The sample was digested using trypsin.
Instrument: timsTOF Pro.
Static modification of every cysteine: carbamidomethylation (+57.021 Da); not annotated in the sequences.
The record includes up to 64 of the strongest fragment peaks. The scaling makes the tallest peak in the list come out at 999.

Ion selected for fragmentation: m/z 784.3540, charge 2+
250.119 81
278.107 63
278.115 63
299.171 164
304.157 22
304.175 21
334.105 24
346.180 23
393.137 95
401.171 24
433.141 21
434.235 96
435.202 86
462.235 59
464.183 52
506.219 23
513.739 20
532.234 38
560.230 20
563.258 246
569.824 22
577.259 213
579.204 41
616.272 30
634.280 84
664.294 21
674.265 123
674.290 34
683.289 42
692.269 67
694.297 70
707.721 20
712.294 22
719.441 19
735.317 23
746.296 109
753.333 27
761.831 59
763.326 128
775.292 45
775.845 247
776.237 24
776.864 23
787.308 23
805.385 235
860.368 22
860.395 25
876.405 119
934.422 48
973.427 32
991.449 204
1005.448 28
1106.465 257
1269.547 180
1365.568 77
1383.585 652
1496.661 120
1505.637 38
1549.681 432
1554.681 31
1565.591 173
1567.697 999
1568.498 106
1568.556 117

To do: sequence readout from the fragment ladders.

Precursor at m/z 784.3540 and 2+, hence neutral mass 1566.693 Da.

Starting from water plus a proton (19.018), the y series reads from the C-terminus:
y2 304.157: +285.139 = a gap that could be E + R, or V + W
y3 435.202: +131.045 = M
y4 563.258: +128.056 = Q
y6 805.385: +242.127 = a gap that could be E + L/I, or K + N
y7 934.422: +129.037 = E
y8 991.449: +57.027 = G
y9 1106.465: +115.016 = D
y10 1269.547: +163.082 = Y
y11 1383.585: +114.038 = N
y12 1496.661: +113.076 = L/I
From: last y ion; to: whole peptide (MH+); difference: 71.04 = A

b-ion series, N-terminus onward, starting at 1.007 (a proton):
b(n) 299.171: +298.164 = an open gap
b(n) 462.235: +163.064 = Y
b(n) 577.259: +115.024 = D
b(n) 634.280: +57.021 = G
b(n) 763.326: +129.046 = E
b(n) 876.405: +113.079 = L/I
b(n) 1005.448: +129.043 = E

From these steps alone: ALNYDGELEQM[285.139 Da]. Each L may be isoleucine.

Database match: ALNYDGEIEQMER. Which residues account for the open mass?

Gap 285.139 -> ER (285.144)
Whole peptide: calculated 1566.698 Da, measured 1566.693.

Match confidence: 0.99
Assigned peaks: [(250.119, "internal NY-CO"), (278.115, "internal NY"), (299.171, "b3"), (304.157, "y2"), (393.137, "internal NYD"), (434.235, "a4"), (435.202, "y3"), (462.235, "b4"), (506.219, "internal LNYD"), (560.230, "b5-NH3"), (563.258, "y4"), (577.259, "b5"), (616.272, "b6-H2O"), (634.280, "b6"), (674.290, "y5-H2O"), (683.289, "y11-H2O²⁺"), (746.296, "b7-NH3"), (763.326, "b7"), (775.845, "precursor-NH3²⁺"), (805.385, "y6"), (876.405, "b8"), (934.422, "y7"), (973.427, "y8-H2O"), (991.449, "y8"), (1005.448, "b9"), (1106.465, "y9"), (1269.547, "y10"), (1365.568, "y11-H2O"), (1383.585, "y11"), (1496.661, "y12"), (1567.697, "precursor")]